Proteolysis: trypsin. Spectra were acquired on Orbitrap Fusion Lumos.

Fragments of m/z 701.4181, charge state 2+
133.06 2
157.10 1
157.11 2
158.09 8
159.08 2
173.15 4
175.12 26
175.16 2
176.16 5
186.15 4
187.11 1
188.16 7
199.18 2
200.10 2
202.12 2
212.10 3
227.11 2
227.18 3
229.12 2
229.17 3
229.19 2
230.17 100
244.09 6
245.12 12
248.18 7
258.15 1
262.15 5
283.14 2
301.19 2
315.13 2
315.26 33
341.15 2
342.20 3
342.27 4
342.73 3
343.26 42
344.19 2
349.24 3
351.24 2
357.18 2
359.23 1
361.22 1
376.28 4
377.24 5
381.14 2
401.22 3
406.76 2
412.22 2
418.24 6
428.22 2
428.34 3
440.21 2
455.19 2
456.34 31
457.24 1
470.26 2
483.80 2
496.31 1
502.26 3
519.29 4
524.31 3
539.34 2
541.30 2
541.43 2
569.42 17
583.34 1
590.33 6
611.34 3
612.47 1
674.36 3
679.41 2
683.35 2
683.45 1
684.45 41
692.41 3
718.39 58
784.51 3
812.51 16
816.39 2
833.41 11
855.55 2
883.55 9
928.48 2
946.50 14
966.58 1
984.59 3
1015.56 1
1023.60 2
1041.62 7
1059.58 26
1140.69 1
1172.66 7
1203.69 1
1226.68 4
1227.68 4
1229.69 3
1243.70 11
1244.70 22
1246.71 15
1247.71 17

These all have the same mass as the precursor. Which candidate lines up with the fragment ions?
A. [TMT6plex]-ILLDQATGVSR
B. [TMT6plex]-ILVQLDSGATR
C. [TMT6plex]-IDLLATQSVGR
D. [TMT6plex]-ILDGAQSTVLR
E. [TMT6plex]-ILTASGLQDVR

A
How many b and y ions match? 19 for A, 5 for B, 7 for C, 6 for D and 6 for E.

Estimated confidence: almost certain, 99%
Fragment ions: 175.12: y1, 262.15: y2, 361.22: y3, 418.24: y4, 519.29: y5, 590.33: y6, 718.39: y7, 833.41: y8, 946.50: y9, 1059.58: y10, 343.26: b1, 456.34: b2, 569.42: b3, 684.45: b4, 812.51: b5, 883.55: b6, 984.59: b7, 1041.62: b8, 1140.69: b9, 157.11: y1-H2O, 158.09: y1-NH3, 245.12: y2-NH3, 344.19: y3-NH3, 401.22: y4-NH3, 502.26: y5-NH3, 816.39: y8-NH3, 928.48: y9-H2O, 966.58: b7-H2O, 1023.60: b8-H2O, 315.26: a1, 428.34: a2, 541.43: a3, 784.51: a5, 855.55: a6, 692.41: prec-H2O^2, 157.10: internal-GV, 159.08: internal-TG, 187.11: internal-VS, 199.18: internal-LL-CO, 200.10: internal-QA, 227.18: internal-LL, 229.12: internal-LD, 244.09: internal-DQ, 258.15: internal-TGV, 315.13: internal-DQA, 342.20: internal-LLD, 357.18: internal-LDQ, 428.22: internal-LDQA, 470.26: internal-LLDQ, 230.17: cleaved tag